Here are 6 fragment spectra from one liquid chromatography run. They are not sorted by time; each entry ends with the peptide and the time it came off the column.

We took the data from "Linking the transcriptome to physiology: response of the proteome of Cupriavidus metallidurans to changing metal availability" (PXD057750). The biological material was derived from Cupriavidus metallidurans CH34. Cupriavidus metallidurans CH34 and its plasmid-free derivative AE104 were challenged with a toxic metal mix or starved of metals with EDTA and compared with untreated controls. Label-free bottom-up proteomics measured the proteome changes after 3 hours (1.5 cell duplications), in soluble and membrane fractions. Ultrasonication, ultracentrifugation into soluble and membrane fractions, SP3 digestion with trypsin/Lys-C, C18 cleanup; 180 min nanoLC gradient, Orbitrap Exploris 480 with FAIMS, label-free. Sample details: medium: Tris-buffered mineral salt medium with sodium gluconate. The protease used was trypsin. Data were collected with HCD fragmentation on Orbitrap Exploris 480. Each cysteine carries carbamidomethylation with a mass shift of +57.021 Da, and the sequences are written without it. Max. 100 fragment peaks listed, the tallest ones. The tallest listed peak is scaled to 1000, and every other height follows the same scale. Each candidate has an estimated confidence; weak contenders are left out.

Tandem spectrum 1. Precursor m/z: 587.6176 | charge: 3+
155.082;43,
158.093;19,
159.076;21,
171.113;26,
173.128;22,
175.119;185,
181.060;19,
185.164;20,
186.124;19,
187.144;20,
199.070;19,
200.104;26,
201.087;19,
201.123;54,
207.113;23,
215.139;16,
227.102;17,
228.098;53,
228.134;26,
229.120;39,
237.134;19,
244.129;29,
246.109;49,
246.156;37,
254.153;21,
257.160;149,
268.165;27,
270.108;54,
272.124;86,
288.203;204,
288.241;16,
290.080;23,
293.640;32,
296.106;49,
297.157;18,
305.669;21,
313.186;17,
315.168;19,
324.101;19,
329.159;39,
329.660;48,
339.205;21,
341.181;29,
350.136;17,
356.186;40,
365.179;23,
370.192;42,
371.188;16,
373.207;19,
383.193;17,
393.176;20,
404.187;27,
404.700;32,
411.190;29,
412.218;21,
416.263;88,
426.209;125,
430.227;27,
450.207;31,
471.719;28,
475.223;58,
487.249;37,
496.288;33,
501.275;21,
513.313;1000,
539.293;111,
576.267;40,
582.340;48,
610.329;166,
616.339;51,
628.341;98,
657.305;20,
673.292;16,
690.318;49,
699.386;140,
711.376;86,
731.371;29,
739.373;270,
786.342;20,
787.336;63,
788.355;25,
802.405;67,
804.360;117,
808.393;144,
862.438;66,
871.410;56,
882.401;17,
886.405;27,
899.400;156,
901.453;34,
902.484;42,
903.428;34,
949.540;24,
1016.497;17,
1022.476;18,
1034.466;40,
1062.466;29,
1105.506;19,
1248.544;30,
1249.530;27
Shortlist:
- RPGDIAECYADPGIAR (0.99)
Annotated peaks:
| m/z | ion |
|---|---|
| 155.082 | int. PG |
| 158.093 | y1-NH3 |
| 171.113 | int. GI |
| 175.119 | y1 |
| 201.087 | int. AE |
| 201.123 | int. DI-CO |
| 229.120 | int. DI |
| 237.134 | b2-NH3 |
| 246.156 | y2 |
| 257.160 | y5 2+ |
| 268.165 | int. PGI |
| 270.108 | int. PGD |
| 290.080 | int. EC |
| 296.106 | int. CY-CO |
| 297.157 | b6-NH3 2+ |
| 305.669 | b6 2+ |
| 324.101 | int. CY |
| 339.205 | int. PGIA |
| 350.136 | int. YAD |
| 370.192 | b7 2+ |
| 383.193 | int. PGDI |
| 416.263 | y4 |
| 426.209 | b4 |
| 450.207 | b8 2+ |
| 496.288 | y5-NH3 |
| 513.313 | y5 |
| 539.293 | b5 |
| 610.329 | b6 |
| 628.341 | y6 |
| 673.292 | b12 2+ |
| 711.376 | a7 |
| 739.373 | b7 |
| 862.438 | y8 |
| 871.410 | a8 |
| 899.400 | b8 |
| 1022.476 | y9 |
| 1034.466 | a9 |
| 1062.466 | b9 |
Probably co-isolated: HVHPDAMATVIVGGPEK, charge 3, m/z 586.64; its peaks: y3 373.207, y4 430.227, y5 487.249, b6 657.305, b7 788.355
Elution time: 57.3 minutes

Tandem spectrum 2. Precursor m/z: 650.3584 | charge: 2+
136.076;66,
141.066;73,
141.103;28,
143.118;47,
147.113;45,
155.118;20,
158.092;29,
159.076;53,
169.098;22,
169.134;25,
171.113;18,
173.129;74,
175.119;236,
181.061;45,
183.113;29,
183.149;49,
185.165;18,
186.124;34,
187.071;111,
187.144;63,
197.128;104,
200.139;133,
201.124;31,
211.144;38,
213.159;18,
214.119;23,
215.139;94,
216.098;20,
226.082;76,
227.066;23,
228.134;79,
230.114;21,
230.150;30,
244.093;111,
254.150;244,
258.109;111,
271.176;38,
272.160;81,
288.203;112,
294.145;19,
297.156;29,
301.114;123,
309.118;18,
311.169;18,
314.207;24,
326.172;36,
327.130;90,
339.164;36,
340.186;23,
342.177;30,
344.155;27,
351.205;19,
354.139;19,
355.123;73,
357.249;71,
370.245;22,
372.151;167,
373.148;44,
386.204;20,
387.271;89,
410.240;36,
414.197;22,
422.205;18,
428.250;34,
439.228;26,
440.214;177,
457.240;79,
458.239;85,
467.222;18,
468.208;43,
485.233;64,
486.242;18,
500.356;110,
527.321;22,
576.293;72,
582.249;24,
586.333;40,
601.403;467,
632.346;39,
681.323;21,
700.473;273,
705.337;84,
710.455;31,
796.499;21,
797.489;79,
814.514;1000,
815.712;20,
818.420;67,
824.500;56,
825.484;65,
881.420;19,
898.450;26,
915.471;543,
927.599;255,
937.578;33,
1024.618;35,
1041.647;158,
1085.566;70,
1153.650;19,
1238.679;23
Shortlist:
- LTGLPLEACIGR (0.95)
Annotated peaks:
| m/z | ion |
|---|---|
| 158.092 | y1-NH3 |
| 175.119 | y1 |
| 187.144 | a2 |
| 197.128 | b2-H2O |
| 215.139 | b2 |
| 254.150 | b3-H2O |
| 272.160 | b3 |
| 340.186 | int. PLE |
| 458.239 | y8 2+ |
| 576.293 | y5 |
| 705.337 | y6 |
| 818.420 | y7 |
| 898.450 | y8-NH3 |
| 915.471 | y8 |
| 1085.566 | y10 |
Probably co-isolated: AGENINVTLVLR, charge 2, m/z 649.87; its peaks: b3 258.109, y2 288.203, b4 372.151, y3 387.271, b5 485.233, y4 500.356, y5 601.403, y6 700.473, y7 814.514, y8 927.599, y9 1041.647
Elution time: 94.9 minutes

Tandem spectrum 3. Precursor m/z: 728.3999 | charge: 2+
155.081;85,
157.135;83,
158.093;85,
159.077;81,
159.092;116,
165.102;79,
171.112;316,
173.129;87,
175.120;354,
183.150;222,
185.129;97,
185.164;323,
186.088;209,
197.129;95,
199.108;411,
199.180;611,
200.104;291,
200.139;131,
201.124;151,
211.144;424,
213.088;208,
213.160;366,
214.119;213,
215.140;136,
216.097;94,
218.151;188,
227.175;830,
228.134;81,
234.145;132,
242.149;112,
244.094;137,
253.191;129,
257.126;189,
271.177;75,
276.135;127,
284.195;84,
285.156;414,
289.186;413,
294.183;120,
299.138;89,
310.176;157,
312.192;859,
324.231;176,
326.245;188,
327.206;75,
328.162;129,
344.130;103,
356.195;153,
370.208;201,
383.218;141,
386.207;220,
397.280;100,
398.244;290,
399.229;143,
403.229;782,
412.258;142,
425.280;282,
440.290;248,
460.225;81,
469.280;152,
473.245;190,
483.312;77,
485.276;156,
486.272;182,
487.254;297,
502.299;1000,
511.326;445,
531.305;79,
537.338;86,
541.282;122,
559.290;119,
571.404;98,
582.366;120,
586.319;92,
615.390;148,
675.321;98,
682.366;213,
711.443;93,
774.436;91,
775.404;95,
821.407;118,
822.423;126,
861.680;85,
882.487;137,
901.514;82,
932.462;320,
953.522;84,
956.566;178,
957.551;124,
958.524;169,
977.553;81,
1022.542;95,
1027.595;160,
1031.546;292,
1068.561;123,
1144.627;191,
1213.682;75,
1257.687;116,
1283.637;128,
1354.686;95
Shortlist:
- TPLIVGGTMLYYK (0.99)
Annotated peaks:
| m/z | ion |
|---|---|
| 171.112 | a2 |
| 199.108 | b2 |
| 284.195 | a3 |
| 294.183 | b3-H2O |
| 310.176 | y2 |
| 312.192 | b3 |
| 397.280 | a4 |
| 425.280 | b4 |
| 473.245 | y3 |
| 586.319 | y4 |
| 932.462 | y8 |
| 1144.627 | y10 |
| 1257.687 | y11 |
Elution time: 105.2 minutes

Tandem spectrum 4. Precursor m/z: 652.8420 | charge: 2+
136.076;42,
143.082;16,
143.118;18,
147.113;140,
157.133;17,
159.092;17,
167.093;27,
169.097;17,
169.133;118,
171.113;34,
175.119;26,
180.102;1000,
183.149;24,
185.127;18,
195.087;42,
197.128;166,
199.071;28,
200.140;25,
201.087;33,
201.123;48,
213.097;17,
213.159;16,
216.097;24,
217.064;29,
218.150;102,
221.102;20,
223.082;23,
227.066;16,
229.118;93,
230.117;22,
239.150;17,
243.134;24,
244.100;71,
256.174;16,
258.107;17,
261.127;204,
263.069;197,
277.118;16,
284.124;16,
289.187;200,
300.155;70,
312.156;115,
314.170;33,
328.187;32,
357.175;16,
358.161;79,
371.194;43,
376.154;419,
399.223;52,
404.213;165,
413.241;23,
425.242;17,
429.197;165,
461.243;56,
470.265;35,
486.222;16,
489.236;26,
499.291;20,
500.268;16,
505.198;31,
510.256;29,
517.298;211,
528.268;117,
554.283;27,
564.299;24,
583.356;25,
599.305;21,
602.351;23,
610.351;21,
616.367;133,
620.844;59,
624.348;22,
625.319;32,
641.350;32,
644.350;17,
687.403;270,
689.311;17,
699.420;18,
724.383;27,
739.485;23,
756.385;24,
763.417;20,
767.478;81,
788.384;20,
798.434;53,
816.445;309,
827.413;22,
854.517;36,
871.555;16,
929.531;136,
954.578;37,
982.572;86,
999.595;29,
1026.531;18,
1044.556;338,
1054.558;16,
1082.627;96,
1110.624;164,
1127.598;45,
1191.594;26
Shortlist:
- LM(ox)DLEAVLDAAK (0.99)
Annotated peaks:
| m/z | ion |
|---|---|
| 143.082 | int. AA |
| 143.118 | int. AV-CO |
| 147.113 | y1 |
| 171.113 | int. AV |
| 197.128 | b2-CH4SO |
| 200.140 | y2-H2O |
| 201.087 | int. EA |
| 201.123 | y2-NH3 |
| 213.159 | int. VL |
| 218.150 | y2 |
| 229.118 | int. DL |
| 243.134 | int. LE |
| 258.107 | int. DAA |
| 261.127 | b2 |
| 263.069 | int. M(ox)D |
| 289.187 | y3 |
| 300.155 | int. EAV |
| 312.156 | b3-CH4SO |
| 314.170 | int. LEA |
| 328.187 | int. VLD |
| 358.161 | int. DLE |
| 371.194 | int. LDAA |
| 376.154 | b3 |
| 399.223 | int. AVLD |
| 404.213 | y4 |
| 413.241 | int. LEAV |
| 425.242 | b4-CH4SO |
| 429.197 | int. DLEA |
| 461.243 | a4 |
| 489.236 | b4 |
| 499.291 | y5-H2O |
| 500.268 | y5-NH3 |
| 505.198 | int. M(ox)DLE |
| 517.298 | y5 |
| 554.283 | b5-CH4SO |
| 616.367 | y6 |
| 620.844 | prec-CH4SO 2+ |
| 625.319 | b6-CH4SO |
| 687.403 | y7 |
| 689.311 | b6 |
| 724.383 | b7-CH4SO |
| 788.384 | b7 |
| 798.434 | y8-H2O |
| 816.445 | y8 |
| 929.531 | y9 |
| 1044.556 | y10 |
| 1127.598 | y11-CH4SO |
| 1191.594 | y11 |
Elution time: 99.8 minutes

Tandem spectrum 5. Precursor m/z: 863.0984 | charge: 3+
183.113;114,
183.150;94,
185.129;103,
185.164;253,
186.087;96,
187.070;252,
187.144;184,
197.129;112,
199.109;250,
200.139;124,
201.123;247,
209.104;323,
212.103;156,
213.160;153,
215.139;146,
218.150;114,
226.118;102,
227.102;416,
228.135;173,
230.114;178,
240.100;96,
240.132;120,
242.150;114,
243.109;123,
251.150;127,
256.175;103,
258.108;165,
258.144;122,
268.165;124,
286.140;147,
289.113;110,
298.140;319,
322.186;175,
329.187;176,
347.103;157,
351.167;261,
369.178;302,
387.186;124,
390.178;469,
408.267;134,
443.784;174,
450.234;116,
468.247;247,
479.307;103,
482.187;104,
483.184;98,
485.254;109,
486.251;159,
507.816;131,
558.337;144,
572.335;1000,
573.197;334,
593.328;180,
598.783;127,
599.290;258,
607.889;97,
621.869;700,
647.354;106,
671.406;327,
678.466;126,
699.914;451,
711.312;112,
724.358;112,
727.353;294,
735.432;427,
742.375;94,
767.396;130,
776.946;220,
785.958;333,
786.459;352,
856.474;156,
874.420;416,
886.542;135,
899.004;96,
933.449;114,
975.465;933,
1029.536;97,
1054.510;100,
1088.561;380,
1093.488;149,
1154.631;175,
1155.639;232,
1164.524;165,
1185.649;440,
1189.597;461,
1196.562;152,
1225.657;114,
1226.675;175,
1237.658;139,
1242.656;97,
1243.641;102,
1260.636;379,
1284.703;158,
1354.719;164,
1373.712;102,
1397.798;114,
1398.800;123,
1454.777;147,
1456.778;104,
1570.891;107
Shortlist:
- EGVTVQQENQTLATITFQNYFR (0.99)
Annotated peaks:
| m/z | ion |
|---|---|
| 187.070 | b2 |
| 258.144 | a3 |
| 286.140 | b3 |
| 322.186 | y2 |
| 369.178 | b4-H2O |
| 387.186 | b4 |
| 390.178 | int. FQN |
| 468.247 | b5-H2O |
| 485.254 | y3 |
| 486.251 | b5 |
| 599.290 | y4 |
| 724.358 | b7-H2O |
| 727.353 | y5 |
| 742.375 | b7 |
| 874.420 | y6 |
| 975.465 | y7 |
| 1088.561 | y8 |
| 1189.597 | y9 |
| 1196.562 | b11-H2O |
| 1260.636 | y10 |
| 1373.712 | y11 |
| 1456.778 | y12-H2O |
Elution time: 131.8 minutes

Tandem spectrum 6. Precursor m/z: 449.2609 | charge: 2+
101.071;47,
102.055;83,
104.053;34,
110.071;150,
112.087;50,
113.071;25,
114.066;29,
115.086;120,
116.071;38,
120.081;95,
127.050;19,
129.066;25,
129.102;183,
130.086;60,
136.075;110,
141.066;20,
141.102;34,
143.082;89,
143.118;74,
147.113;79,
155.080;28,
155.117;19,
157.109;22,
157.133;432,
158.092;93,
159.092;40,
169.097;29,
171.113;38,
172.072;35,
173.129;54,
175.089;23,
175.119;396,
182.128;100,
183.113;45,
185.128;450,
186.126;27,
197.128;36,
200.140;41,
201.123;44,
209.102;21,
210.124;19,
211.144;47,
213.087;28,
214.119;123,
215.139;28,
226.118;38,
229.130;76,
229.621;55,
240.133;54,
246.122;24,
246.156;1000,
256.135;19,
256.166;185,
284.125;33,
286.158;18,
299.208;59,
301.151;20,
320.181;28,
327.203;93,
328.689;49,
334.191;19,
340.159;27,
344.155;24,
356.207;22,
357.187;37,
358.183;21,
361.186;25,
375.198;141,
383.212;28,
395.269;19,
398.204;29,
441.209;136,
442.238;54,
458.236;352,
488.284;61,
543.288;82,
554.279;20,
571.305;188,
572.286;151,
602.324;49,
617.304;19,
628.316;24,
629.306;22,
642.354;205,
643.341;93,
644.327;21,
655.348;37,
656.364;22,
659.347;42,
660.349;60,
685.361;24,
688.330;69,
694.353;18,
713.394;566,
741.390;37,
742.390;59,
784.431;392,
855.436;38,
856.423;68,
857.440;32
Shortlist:
- IAAALPDAR (0.99)
Annotated peaks:
| m/z | ion |
|---|---|
| 112.087 | immonium R-NH3 |
| 115.086 | int. AA-CO |
| 143.082 | int. AA |
| 157.109 | y1-H2O |
| 157.133 | a2 |
| 158.092 | y1-NH3 |
| 175.119 | y1 |
| 185.128 | b2 |
| 211.144 | int. LP |
| 213.087 | int. PD |
| 214.119 | int. AAA |
| 229.130 | y2-NH3 |
| 229.621 | y4 2+ |
| 246.156 | y2 |
| 256.166 | b3 |
| 284.125 | int. PDA |
| 299.208 | a4 |
| 327.203 | b4 |
| 344.155 | y3-NH3 |
| 361.186 | y3 |
| 441.209 | y4-NH3 |
| 458.236 | y4 |
| 642.354 | y6 |
| 713.394 | y7 |
| 784.431 | y8 |
Elution time: 42.8 minutes